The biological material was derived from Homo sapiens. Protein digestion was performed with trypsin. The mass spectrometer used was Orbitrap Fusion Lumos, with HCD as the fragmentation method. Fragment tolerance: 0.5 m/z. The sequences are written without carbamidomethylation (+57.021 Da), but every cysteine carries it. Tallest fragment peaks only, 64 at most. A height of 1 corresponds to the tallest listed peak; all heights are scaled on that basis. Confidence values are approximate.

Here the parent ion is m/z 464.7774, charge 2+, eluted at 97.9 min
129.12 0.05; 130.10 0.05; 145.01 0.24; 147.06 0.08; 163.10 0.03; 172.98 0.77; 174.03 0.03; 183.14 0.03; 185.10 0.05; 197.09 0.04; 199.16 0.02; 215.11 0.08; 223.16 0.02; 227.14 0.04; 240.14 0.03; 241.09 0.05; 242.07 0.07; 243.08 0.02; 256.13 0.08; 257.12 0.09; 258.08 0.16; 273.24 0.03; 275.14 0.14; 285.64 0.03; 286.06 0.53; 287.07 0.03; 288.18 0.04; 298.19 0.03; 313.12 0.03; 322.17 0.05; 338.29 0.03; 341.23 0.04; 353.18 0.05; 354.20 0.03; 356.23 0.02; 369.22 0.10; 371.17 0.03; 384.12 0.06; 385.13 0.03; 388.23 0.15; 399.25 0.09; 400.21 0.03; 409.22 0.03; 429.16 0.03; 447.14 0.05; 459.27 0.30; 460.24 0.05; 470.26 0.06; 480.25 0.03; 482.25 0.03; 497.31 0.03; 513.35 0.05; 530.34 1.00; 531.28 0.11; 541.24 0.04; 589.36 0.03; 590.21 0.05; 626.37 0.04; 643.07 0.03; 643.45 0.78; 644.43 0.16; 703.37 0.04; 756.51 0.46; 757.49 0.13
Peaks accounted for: 147.06 is y(1); 275.14 is y(2); 388.23 is y(3); 459.27 is y(4); 530.34 is y(5); 643.45 is y(6); 756.51 is y(7); 172.98 is b(1); 286.06 is b(2); 399.25 is b(3); 470.26 is b(4); 541.24 is b(5); 129.12 is y(1)-18; 257.12 is y(2)-18; 145.01 is a(1); 258.08 is a(2) or y(2)-17; 400.21 is b(3) M+1; 460.24 is y(4) M+1; 531.28 is y(5) M+1; 644.43 is y(6) M+1; 757.49 is y(7) M+1
Assignment: (+43.01)-ELLAALQK [good, 90%]
Modifications: carbamylation on the N-terminus
Precursor error: +1.4 ppm
Explained intensity: 76%
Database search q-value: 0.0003
From protein: Calcium homeostasis endoplasmic reticulum protein (CHERP, Q8IWX8)
Organism: Homo sapiens
Order not shown by the fragments: none